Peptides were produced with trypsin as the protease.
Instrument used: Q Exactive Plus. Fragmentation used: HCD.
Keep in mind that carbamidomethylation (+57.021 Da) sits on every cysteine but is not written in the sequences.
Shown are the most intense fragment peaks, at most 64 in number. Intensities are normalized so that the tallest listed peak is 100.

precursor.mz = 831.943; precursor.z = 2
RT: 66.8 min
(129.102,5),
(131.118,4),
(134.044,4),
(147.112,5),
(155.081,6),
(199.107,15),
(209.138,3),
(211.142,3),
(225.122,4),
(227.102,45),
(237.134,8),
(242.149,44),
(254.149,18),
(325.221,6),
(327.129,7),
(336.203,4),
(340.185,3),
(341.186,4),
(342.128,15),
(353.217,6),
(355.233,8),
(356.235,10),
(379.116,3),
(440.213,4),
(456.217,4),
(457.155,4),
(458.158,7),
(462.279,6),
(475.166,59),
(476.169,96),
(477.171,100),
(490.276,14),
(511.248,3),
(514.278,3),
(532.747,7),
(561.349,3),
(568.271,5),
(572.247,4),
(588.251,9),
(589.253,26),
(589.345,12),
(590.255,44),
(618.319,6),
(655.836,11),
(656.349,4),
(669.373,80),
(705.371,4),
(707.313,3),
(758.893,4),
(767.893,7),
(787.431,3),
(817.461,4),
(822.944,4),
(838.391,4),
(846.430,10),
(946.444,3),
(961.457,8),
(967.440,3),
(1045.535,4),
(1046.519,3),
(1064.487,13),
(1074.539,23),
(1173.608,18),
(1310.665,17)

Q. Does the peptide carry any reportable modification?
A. The answer is no.

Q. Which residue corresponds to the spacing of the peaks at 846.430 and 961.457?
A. The gap amounts to 115.027; the matching residue is aspartate (D) at residue mass 115.027.

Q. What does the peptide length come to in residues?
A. Peptide length = 15 residues.

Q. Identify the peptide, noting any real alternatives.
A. {"PGVVHVIDIDRGEEK": "99%"}

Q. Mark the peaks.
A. 129.10 is y1-H2O+; 147.11 is y1+; 155.08 is b2+; 254.15 is b3+; 325.22 is a4+; 353.22 is b4+; 462.28 is a5+; 490.28 is b5+; 514.28 is b10-H2O++; 561.35 is a6+; 589.35 is b6+; 618.32 is y5+; 655.84 is y11++; 705.37 is y12++; 758.89 is b14++; 817.46 is b8+; 822.94 is precursor-H2O++; 846.43 is y7+; 961.46 is y8+; 1074.54 is y9+; 1173.61 is y10+; 1310.67 is y11+

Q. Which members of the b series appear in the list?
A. b2, b3, b4, b5, b6, b8 and b14.

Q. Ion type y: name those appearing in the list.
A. y1, y5, y7, y8, y9, y10, y11 and y12.

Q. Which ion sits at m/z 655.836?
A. mz=655.836; ion=y11++; description=the last 11 residues (HVIDIDRGEEK), charge 2+